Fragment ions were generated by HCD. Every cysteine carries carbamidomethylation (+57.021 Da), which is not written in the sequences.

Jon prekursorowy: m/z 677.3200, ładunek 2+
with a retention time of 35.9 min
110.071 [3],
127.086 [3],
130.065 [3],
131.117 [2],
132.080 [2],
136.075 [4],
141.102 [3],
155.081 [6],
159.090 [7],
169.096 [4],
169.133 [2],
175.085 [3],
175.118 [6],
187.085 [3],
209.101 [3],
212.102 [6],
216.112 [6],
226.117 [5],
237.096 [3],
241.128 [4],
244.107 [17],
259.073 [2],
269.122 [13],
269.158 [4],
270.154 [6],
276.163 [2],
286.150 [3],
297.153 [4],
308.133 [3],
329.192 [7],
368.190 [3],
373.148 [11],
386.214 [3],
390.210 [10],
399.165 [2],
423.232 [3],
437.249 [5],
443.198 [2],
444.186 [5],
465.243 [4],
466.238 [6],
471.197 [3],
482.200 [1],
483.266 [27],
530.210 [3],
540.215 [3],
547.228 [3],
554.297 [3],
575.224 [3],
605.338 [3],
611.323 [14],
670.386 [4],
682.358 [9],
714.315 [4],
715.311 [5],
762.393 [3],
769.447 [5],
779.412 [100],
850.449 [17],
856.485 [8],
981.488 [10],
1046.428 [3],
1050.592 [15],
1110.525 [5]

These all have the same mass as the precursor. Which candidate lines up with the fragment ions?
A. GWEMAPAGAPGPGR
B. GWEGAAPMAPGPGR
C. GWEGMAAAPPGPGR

A

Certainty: 99%
Interpreted peaks:
127.086: internal-PG-28
141.102: internal-AP-28
155.081: internal-PG
159.090: immonium W
169.096: internal-AP
175.118: y1
212.102: internal-GPG
216.112: a2
226.117: internal-PAG
244.107: b2
297.153: internal-APAG
329.192: y3
373.148: b3
386.214: y4
390.210: y9^2
466.238: y5-17
483.266: y5
547.228: a5
554.297: y6
575.224: b5
611.323: y7
682.358: y8
762.393: y9-17
779.412: y9
850.449: y10
981.488: y11
1110.525: y12